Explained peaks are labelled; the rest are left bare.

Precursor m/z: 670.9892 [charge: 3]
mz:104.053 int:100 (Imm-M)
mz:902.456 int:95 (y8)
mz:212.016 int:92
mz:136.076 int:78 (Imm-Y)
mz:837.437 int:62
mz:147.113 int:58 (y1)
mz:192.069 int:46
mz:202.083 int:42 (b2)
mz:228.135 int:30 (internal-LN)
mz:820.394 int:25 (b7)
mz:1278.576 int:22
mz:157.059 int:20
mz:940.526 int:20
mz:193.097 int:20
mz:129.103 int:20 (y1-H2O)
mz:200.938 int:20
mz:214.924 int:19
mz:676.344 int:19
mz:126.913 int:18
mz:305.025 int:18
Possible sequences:
1. SNYDLNLMASPGDEMLIK, about even, 60%
Precursor neutral mass: 2009.946 Da

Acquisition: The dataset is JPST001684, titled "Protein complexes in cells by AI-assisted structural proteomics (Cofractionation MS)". The analysed material came from Bacillus subtilis subsp. subtilis str. 168. Conditions of this sample: strain: 168. Cleaved with trypsin. Instrument used: Q Exactive.